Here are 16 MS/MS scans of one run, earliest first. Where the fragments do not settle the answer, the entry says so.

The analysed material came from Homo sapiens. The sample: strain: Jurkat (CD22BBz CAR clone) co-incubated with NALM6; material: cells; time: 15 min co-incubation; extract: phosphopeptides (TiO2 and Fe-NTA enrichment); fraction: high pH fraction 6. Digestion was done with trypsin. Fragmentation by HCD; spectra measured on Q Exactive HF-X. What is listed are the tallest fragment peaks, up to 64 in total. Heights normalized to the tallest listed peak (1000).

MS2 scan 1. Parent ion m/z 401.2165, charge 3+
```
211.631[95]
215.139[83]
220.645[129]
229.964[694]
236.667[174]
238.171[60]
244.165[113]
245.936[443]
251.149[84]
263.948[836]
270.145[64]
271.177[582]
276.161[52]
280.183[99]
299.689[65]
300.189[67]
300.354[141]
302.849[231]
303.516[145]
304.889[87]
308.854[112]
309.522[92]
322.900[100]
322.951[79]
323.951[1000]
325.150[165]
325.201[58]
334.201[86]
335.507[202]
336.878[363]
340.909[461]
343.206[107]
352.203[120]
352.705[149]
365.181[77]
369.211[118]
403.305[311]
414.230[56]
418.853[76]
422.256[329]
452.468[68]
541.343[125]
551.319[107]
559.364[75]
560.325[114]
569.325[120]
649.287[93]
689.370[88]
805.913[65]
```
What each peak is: 238.171 = y2 +SK(+4); 325.201 = y3 +S; 422.256 = y4 +P; 211.631 = y4²⁺; 300.189 = b2 +R(+6)H; 369.211 = b3-H3PO4; 569.325 = b5-H3PO4; 649.287 = b5-H2O; 325.150 = b5-H2O²⁺
Candidates, best first:
1. R(+6)HS(ph)VTLPSSK(+4) (prob. 0.60)
2. R(+6)HSVT(ph)LPSSK(+4) (prob. 0.25)
The peaks do not settle the modification site.

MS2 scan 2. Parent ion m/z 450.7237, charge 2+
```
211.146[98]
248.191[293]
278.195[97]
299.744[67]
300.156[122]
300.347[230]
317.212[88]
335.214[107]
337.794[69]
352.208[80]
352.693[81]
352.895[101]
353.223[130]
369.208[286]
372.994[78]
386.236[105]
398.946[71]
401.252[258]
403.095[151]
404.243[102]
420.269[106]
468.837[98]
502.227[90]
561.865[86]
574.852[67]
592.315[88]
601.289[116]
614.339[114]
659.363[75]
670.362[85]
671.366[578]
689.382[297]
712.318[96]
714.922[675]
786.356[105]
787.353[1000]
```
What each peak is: 248.191 = y2 +PK(+4); 502.227 = y4 +SS(ph); 601.289 = y5 +V; 787.353 = y7 +GE; 300.156 = b3 +IGE; 317.212 = y3-H3PO4; 404.243 = y4-H3PO4; 712.318 = y6-H2O; 689.382 = y7-H3PO4
Candidates, best first:
1. IGEVSS(ph)PK(+4) (prob. 0.95)
Monoisotopic mass: 899.4303 Da | Explained intensity: 35% | Cleavages seen: 4 of 7 | Taxon: Homo sapiens

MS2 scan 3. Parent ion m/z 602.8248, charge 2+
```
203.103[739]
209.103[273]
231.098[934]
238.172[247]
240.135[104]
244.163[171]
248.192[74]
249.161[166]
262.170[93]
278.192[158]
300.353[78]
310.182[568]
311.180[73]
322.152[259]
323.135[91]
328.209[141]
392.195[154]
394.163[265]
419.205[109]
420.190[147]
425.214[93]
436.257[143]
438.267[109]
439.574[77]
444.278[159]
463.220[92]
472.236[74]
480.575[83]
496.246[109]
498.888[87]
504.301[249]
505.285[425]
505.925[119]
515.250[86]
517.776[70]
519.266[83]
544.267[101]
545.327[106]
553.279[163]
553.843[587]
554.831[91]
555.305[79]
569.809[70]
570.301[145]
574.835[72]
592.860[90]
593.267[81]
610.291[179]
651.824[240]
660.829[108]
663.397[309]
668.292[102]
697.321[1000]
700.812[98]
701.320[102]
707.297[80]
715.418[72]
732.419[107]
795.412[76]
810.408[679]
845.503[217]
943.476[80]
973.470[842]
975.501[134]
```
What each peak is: 238.172 = y2 +SK(+4); 663.397 = y7; 943.476 = y9 +LS(ph); 472.236 = y9²⁺; 262.170 = b2 +K(+4)E; 732.419 = y8-H3PO4; 845.503 = y9-H3PO4; 244.163 = b2-H2O; 444.278 = b4-H3PO4; 553.843 = prec-H3PO4²⁺
Candidates, best first:
1. K(+4)ELS(ph)PAGSISK(+4) (prob. 0.45)

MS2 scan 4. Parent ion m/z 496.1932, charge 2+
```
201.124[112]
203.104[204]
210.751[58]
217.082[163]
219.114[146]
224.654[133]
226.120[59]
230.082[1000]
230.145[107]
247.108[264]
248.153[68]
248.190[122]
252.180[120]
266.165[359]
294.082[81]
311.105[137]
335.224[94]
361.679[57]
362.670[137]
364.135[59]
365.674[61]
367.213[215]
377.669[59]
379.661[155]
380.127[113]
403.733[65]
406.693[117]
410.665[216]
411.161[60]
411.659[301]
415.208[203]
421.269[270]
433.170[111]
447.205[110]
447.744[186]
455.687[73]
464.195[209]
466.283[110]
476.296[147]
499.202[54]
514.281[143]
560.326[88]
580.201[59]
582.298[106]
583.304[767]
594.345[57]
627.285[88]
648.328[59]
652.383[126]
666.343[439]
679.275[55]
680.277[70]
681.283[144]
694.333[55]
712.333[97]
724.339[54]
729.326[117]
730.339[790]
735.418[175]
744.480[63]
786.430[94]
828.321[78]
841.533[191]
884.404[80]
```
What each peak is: 266.165 = y2 +DK(+4); 367.213 = y3 +T; 514.281 = y4 +F; 681.283 = y5 +S(ph); 828.321 = y6 +M(ox); 311.105 = b2 +YM(ox); 248.153 = y2-H2O; 583.304 = y5-H3PO4; 730.339 = y6-H3PO4; 365.674 = y6-H3PO4²⁺; 247.108 = b2-CH4SO; 380.127 = b3-H3PO4; 447.205 = prec-H3PO4²⁺; 464.195 = prec-CH4SO²⁺
Candidates, best first:
1. YM(ox)S(ph)FTDK(+4) (prob. 0.99)
Monoisotopic mass: 990.3708 Da | Explained intensity: 34% | Cleavages seen: 5 of 6 | Taxon: Homo sapiens

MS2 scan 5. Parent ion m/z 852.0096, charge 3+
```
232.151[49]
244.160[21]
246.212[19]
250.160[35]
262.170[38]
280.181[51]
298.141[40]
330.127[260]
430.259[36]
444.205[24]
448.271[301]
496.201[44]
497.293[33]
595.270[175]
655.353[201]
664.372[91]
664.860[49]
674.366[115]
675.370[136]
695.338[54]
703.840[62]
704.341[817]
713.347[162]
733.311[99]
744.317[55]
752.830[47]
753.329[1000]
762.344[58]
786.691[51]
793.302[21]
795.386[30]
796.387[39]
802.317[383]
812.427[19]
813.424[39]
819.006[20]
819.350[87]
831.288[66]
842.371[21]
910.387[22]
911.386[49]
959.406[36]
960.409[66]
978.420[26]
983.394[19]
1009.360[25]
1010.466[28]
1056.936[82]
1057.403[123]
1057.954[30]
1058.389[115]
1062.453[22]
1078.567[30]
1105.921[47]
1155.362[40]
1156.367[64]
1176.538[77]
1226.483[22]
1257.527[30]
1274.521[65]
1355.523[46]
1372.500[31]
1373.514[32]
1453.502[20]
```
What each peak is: 246.212 = b2 +LK(+4); 762.344 = y14-H3PO4²⁺; 802.317 = y14-H2O²⁺; 1105.921 = y19-H3PO4²⁺; 819.350 = prec-H3PO4³⁺
Candidates, best first:
1. LK(+4)FS(ph)DEEDGR(+6)DS(ph)DEEGAEGHR(+6) (prob. 0.25)

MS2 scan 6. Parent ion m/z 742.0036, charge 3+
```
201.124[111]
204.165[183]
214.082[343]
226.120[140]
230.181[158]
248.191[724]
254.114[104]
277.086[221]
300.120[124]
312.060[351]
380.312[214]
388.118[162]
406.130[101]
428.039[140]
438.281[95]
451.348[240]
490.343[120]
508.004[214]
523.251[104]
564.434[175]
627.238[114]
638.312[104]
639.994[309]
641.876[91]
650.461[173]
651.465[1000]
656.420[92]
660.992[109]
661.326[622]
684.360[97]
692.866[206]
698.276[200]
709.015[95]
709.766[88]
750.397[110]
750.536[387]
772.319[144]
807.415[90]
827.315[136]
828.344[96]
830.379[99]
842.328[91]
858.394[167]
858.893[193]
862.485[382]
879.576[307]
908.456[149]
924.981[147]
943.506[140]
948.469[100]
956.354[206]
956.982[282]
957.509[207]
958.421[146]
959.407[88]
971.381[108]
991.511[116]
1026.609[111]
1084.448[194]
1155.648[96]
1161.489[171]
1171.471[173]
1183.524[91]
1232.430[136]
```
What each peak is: 248.191 = y2 +PK(+4); 380.312 = y3 +K(+4); 451.348 = y4 +A; 564.434 = y5 +L; 651.465 = y6 +S; 750.536 = y7 +V; 879.576 = y8 +E; 1026.609 = y9 +M(ox); 1155.648 = y10 +E; 750.397 = y14²⁺; 807.415 = y15²⁺ +N; 908.456 = y17²⁺ +SD; 956.982 = y18²⁺ +P; 312.060 = b3 +SGS(ph); 230.181 = y2-H2O; 924.981 = y18-CH4SO²⁺; 948.469 = y18-NH3²⁺; 214.082 = b3-H3PO4; 627.238 = b7-H3PO4; 842.328 = b10-H3PO4; 971.381 = b11-H3PO4; 201.124 = int(SL); 204.165 = int(AK(+4)); 277.086 = int(EM(ox)); 300.120 = int(PSD); 388.118 = int(EEM(ox)-H2O); 406.130 = int(EEM(ox))
Candidates, best first:
1. SGS(ph)PSDNSGAEEM(ox)EVSLAK(+4)PK(+4) (prob. 0.75)
2. S(ph)GSPSDNSGAEEM(ox)EVSLAK(+4)PK(+4) (prob. 0.25)
The peaks do not settle the modification site.
Taxon: Homo sapiens

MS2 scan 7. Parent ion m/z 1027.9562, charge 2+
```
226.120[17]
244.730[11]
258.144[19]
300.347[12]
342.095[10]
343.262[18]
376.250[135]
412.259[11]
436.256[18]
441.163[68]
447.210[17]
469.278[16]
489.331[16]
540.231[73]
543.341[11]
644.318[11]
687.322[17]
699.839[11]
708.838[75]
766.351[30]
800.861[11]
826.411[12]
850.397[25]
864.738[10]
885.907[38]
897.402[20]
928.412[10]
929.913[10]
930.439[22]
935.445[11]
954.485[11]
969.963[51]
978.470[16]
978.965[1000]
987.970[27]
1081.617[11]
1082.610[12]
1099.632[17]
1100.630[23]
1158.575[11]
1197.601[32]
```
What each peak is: 343.262 = y2 +R(+6)R(+6); 543.341 = y4 +AE; 1158.575 = y9; 644.318 = y10²⁺ +E; 708.838 = y11²⁺ +E; 766.351 = y12²⁺ +D; 258.144 = b3 +SVA; 699.839 = y11-H2O²⁺; 800.861 = y13-H3PO4²⁺; 850.397 = y14-H3PO4²⁺; 885.907 = y15-H3PO4²⁺; 935.445 = y16-H3PO4²⁺; 978.965 = prec-H3PO4²⁺
Candidates, best first:
1. SVAVS(ph)DEEEVEEEAER(+6)R(+6) (prob. 0.99)
Monoisotopic mass: 2053.8880 Da | Explained intensity: 64% | Cleavages seen: 7 of 16 | Taxon: Homo sapiens

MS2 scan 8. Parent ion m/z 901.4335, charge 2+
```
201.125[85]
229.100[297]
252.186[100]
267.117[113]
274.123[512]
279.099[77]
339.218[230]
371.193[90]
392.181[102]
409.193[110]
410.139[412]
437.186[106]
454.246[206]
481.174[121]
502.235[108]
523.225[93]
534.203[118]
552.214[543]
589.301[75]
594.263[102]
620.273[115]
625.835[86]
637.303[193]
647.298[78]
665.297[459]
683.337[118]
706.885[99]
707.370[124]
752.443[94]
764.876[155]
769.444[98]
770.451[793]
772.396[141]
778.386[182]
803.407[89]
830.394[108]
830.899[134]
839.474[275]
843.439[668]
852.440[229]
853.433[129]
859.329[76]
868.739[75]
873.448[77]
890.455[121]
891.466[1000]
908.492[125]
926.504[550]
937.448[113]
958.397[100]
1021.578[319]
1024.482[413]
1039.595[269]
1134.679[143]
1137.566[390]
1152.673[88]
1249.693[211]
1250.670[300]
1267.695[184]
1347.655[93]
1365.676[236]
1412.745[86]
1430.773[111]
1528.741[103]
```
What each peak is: 252.186 = y2 +TK(+4); 339.218 = y3 +S; 454.246 = y4 +D; 770.451 = y7 +PSK(+4); 937.448 = y8 +S(ph); 1024.482 = y9 +S; 1137.566 = y10 +I; 625.835 = y11²⁺ +I; 1365.676 = y12 +D; 683.337 = y12²⁺; 1528.741 = y13 +Y; 764.876 = y13²⁺; 830.394 = y14²⁺ +M; 274.123 = b3 +AAM; 437.186 = b4 +Y; 552.214 = b5 +D; 665.297 = b6 +I; 778.386 = b7 +I; 752.443 = y7-H2O; 839.474 = y8-H3PO4; 926.504 = y9-H3PO4; 1039.595 = y10-H3PO4; 1152.673 = y11-H3PO4; 1267.695 = y12-H3PO4; 1430.773 = y13-H3PO4; 534.203 = b5-H2O; 409.193 = a4; 637.303 = a6; 852.440 = prec-H3PO4²⁺; 201.125 = int(IS); 279.099 = int(YD); 392.181 = int(YDI); 410.139 = int(MYD); 481.174 = int(AMYD); 523.225 = int(MYDI); 830.899 = y14²⁺+i
Candidates, best first:
1. AAMYDIISS(ph)PSK(+4)DSTK(+4) (prob. 0.99)
Monoisotopic mass: 1800.8456 Da | Explained intensity: 62% | Cleavages seen: 11 of 15 | Taxon: Homo sapiens

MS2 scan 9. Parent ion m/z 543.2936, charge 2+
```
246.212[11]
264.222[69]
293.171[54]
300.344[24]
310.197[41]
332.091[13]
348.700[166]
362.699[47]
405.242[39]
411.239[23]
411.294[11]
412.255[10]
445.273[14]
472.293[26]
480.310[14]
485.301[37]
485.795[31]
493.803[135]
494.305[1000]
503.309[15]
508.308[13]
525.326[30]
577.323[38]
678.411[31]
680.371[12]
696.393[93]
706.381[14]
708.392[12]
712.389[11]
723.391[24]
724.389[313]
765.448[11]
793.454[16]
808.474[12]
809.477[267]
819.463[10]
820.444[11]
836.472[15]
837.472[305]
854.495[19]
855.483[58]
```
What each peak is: 264.222 = y2 +LK(+4); 411.294 = y3 +F; 310.197 = b2 +FR(+6); 411.239 = b3 +T; 246.212 = y2-H2O; 480.310 = y4-H3PO4; 678.411 = y6-H3PO4; 293.171 = b2-NH3; 577.323 = b5-H3PO4; 724.389 = b6-H3PO4; 362.699 = b6-H3PO4²⁺; 837.472 = b7-H3PO4; 494.305 = prec-H3PO4²⁺
Candidates, best first:
1. FR(+6)TPS(ph)FLK(+4) (prob. 0.90)
2. FR(+6)T(ph)PSFLK(+4) (prob. 0.10)
The peaks do not settle the modification site.
Monoisotopic mass: 1084.5716 Da | Explained intensity: 63% | Cleavages seen: 4 of 7

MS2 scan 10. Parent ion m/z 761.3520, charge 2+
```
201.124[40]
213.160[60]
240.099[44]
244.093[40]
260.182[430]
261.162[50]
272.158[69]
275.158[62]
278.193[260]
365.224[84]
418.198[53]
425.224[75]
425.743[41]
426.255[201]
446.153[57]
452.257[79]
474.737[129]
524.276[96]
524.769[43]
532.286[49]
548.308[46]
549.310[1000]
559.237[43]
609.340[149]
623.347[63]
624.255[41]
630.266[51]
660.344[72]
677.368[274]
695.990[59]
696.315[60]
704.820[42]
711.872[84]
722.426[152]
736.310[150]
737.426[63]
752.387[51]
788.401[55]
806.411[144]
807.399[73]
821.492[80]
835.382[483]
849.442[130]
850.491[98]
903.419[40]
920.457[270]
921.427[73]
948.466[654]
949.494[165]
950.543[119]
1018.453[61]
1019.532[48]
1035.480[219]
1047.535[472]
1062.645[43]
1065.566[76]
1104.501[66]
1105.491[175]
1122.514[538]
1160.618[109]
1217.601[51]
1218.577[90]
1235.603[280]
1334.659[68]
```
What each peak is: 609.340 = y5; 722.426 = y6 +L; 821.492 = y7 +V; 950.543 = y8 +E; 1065.566 = y9 +D; 1047.535 = y9-H2O; 524.276 = y9-H2O²⁺; 524.769 = y9-NH3²⁺
Candidates, best first:
1. T(ph)SSTDEVLSLEEK(+4) (prob. 0.25)
2. TS(ph)STDEVLSLEEK(+4) (prob. 0.10)
3. TSS(ph)TDEVLSLEEK(+4) (prob. 0.10)
4. TSST(ph)DEVLSLEEK(+4) (prob. 0.05)
The peaks do not settle the modification site.

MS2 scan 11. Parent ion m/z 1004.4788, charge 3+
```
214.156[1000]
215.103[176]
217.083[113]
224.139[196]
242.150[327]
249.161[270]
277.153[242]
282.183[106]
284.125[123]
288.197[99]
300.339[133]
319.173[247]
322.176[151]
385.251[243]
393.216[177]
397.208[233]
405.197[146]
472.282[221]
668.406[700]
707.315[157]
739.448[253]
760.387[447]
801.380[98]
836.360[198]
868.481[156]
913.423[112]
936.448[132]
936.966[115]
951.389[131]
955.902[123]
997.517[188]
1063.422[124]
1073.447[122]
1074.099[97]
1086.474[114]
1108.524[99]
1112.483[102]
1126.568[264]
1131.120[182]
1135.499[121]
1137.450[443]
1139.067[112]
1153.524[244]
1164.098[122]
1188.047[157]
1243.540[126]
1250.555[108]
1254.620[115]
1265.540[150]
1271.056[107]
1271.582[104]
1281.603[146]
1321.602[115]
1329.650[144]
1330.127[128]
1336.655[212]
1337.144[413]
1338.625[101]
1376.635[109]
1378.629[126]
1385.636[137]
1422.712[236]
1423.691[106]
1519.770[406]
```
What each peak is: 288.197 = y2 +HK(+4); 385.251 = y3 +P; 472.282 = y4 +S; 668.406 = y6 +PV; 739.448 = y7 +A; 868.481 = y8 +E; 997.517 = y9 +E; 1126.568 = y10 +E; 1254.620 = y11 +Q; 1422.712 = y13 +PA; 1519.770 = y14 +P; 760.387 = y14²⁺; 1385.636 = y26²⁺; 242.150 = b2 +QL; 936.448 = y18-H3PO4²⁺; 1336.655 = y26-H3PO4²⁺; 1376.635 = y26-H2O²⁺; 224.139 = b2-H2O; 322.176 = b3-NH3; 393.216 = b4-NH3; 214.156 = a2; 282.183 = int(LPA); 284.125 = int(GPE); 397.208 = int(PALD)
Candidates, best first:
1. QLPALDGSLM(ox)GPES(ph)PPAQEEEAPVSPHK(+4) (prob. 0.75)
2. QLPALDGS(ph)LM(ox)GPESPPAQEEEAPVSPHK(+4) (prob. 0.15)
The peaks do not settle the modification site.
Taxon: Homo sapiens

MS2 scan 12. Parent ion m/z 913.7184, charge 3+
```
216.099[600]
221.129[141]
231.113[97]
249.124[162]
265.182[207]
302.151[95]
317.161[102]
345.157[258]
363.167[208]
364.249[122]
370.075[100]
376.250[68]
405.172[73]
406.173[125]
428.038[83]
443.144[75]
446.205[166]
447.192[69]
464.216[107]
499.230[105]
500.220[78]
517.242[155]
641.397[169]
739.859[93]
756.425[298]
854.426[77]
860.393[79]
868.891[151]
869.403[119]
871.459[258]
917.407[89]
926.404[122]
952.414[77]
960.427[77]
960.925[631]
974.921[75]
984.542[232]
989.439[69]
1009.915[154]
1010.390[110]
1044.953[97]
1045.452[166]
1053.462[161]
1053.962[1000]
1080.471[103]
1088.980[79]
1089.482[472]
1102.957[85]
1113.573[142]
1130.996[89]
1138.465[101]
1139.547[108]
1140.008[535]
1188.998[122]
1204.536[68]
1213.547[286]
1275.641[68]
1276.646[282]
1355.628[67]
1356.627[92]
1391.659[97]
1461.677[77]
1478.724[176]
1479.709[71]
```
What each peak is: 265.182 = y2 +NK(+4); 364.249 = y3 +V; 641.397 = y5 +R(+6)D; 756.425 = y6 +D; 871.459 = y7 +D; 984.542 = y8 +I; 1113.573 = y9 +E; 1276.646 = y10 +Y; 1391.659 = y11 +D; 1478.724 = y12 +S; 739.859 = y12²⁺; 868.891 = y14²⁺ +EE; 926.404 = y15²⁺ +D; 1009.915 = y16²⁺ +S(ph); 1102.957 = y17²⁺ +W; 1138.465 = y18²⁺ +A; 1188.998 = y19²⁺ +T; 216.099 = b2 +NT; 363.167 = b3 +F; 464.216 = b4 +T; 854.426 = y7-NH3; 1461.677 = y12-NH3; 860.393 = y14-NH3²⁺; 917.407 = y15-H2O²⁺; 960.925 = y16-H3PO4²⁺; 1053.962 = y17-H3PO4²⁺; 1089.482 = y18-H3PO4²⁺; 1140.008 = y19-H3PO4²⁺; 1213.547 = y20-H3PO4²⁺; 345.157 = b3-H2O; 446.205 = b4-H2O; 447.192 = b4-NH3; 517.242 = b5-H2O; 221.129 = int(TF-CO); 231.113 = int(TF-H2O); 249.124 = int(TF)
Candidates, best first:
1. NTFTAWS(ph)DEESDYEIDDR(+6)DVNK(+4) (prob. 0.99)
Monoisotopic mass: 2738.1266 Da | Explained intensity: 76% | Cleavages seen: 17 of 21 | Taxon: Homo sapiens

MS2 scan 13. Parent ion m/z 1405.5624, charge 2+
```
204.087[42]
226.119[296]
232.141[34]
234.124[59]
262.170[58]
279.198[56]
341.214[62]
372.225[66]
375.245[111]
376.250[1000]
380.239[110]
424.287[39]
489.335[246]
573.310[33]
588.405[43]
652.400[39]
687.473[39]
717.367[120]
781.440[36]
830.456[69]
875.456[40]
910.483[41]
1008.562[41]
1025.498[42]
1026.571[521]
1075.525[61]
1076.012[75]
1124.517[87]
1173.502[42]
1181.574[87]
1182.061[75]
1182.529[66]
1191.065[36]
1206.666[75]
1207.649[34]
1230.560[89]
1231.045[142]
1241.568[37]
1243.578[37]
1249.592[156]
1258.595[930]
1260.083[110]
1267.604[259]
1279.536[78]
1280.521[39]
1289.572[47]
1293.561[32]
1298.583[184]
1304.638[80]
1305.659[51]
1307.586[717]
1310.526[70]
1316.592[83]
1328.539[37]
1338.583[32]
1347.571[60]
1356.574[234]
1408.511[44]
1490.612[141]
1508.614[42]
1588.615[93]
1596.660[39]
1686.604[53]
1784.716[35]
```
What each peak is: 232.141 = y2 +GR; 573.310 = y7; 717.367 = y9 +GS; 830.456 = y10 +L; 1026.571 = y12 +PV; 1304.638 = y14 +PT(ph); 1328.539 = y24²⁺; 1008.562 = y12-H2O; 1206.666 = y14-H3PO4; 875.456 = y18-H3PO4²⁺; 1173.502 = y22-H3PO4²⁺; 1279.536 = y24-H3PO4²⁺; 234.124 = b3-H2O; 1408.511 = b12-H3PO4; 1356.574 = prec-H3PO4²⁺
Candidates, best first:
1. GPPDFS(ph)S(ph)DEEREPT(ph)PVLGSGAAAAGR (prob. 0.80)

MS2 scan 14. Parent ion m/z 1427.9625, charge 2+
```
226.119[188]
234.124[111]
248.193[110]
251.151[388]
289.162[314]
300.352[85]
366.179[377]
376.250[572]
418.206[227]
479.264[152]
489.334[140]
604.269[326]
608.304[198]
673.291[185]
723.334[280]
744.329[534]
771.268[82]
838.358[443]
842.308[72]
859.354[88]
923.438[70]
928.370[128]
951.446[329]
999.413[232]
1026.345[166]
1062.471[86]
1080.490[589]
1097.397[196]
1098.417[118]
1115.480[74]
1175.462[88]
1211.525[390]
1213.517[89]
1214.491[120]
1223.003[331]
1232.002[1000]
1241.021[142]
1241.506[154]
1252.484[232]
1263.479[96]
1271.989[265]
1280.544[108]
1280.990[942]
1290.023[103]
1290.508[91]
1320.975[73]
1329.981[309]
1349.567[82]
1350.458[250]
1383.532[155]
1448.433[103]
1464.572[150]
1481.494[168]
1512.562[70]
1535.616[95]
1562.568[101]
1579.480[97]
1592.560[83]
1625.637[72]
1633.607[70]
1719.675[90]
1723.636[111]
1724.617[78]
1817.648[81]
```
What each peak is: 289.162 = y3 +GGR; 418.206 = y4 +E; 604.269 = y6 +GE; 771.268 = y7 +S(ph); 842.308 = y8 +A; 251.151 = b2 +IH; 366.179 = b3 +D; 479.264 = b4 +L; 608.304 = b5 +E; 723.334 = b6 +D; 838.358 = b7 +D; 951.446 = b8 +L; 1080.490 = b9 +E; 1211.525 = b10 +M; 673.291 = y7-H3PO4; 744.329 = y8-H3PO4; 859.354 = y9-H3PO4; 1026.345 = y10-H3PO4; 1097.397 = y11-H3PO4; 1062.471 = b9-H2O; 1280.544 = b11-H3PO4; 1562.568 = b13-H3PO4; 1633.607 = b14-H3PO4
Candidates, best first:
1. IHDLEDDLEMS(ph)S(ph)DAS(ph)DAS(ph)GEEGGR (prob. 0.98)
Monoisotopic mass: 2853.9004 Da | Explained intensity: 43% | Cleavages seen: 14 of 23 | Taxon: Homo sapiens

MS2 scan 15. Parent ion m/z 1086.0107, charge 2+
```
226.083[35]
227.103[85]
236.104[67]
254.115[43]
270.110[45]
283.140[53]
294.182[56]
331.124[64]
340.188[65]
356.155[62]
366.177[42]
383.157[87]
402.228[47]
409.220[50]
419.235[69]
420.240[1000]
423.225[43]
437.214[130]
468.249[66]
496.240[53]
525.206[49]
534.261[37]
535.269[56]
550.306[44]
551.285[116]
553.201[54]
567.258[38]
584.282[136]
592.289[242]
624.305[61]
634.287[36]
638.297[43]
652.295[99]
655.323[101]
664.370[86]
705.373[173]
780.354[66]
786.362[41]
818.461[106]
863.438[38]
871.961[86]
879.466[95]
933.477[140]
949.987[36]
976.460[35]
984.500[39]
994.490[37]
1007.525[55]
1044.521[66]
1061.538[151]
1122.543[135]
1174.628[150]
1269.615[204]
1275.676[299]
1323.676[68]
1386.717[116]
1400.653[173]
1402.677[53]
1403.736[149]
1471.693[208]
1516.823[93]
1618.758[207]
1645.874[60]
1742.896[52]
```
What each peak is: 420.240 = y4; 535.269 = y5 +D; 592.289 = y6 +G; 705.373 = y7 +L; 818.461 = y8 +I; 933.477 = y9 +D; 1061.538 = y10 +Q; 1174.628 = y11 +L; 1275.676 = y12 +T; 1403.736 = y13 +Q; 1516.823 = y14 +L; 1645.874 = y15 +E; 871.961 = y16²⁺ +P; 402.228 = y4-H2O; 1044.521 = y10-NH3; 1386.717 = y13-NH3; 863.438 = y16-NH3²⁺; 949.987 = y18-H3PO4²⁺; 331.124 = b4-H3PO4; 227.103 = int(PE); 270.110 = int(GDP); 340.188 = int(PEL); 468.249 = int(PELQ)
Candidates, best first:
1. SSSS(ph)PELQTLQDILGDPGDK(+4) (prob. 0.70)
2. SSS(ph)SPELQTLQDILGDPGDK(+4) (prob. 0.20)
The peaks do not settle the modification site.
Taxon: Homo sapiens

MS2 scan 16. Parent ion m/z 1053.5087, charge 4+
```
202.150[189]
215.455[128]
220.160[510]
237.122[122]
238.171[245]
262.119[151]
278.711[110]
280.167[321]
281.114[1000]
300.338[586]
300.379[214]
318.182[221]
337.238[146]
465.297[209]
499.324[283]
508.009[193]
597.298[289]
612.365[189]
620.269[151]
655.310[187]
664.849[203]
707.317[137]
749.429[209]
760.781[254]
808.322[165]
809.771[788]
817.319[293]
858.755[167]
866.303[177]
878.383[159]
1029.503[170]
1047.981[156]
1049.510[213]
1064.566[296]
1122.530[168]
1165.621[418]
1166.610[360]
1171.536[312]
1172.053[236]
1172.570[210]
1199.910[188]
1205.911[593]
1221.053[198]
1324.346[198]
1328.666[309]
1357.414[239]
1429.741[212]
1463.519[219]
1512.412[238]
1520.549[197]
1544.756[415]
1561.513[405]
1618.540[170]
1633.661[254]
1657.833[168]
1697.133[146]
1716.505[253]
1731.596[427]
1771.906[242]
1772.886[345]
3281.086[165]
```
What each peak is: 238.171 = y2 +SK(+4); 337.238 = y3 +V; 465.297 = y4 +Q; 612.365 = y5 +F; 749.429 = y6 +H; 1064.566 = y9 +SDL; 1165.621 = y10 +T; 1328.666 = y11 +Y; 664.849 = y11²⁺; 1429.741 = y12 +T; 1544.756 = y13 +D; 1657.833 = y14 +L; 1771.906 = y15 +N; 220.160 = b2 +SK(+4); 597.298 = b5 +S(ph)PL; 202.150 = b2-H2O; 499.324 = b5-H3PO4
Candidates, best first:
1. SK(+4)S(ph)PLPPEEEAK(+4)DEEEDQTLVNLDTYTSDLHFQVSK(+4) (prob. 0.55)
2. S(ph)K(+4)SPLPPEEEAK(+4)DEEEDQTLVNLDTYTSDLHFQVSK(+4) (prob. 0.35)
The peaks do not settle the modification site.
Taxon: Homo sapiens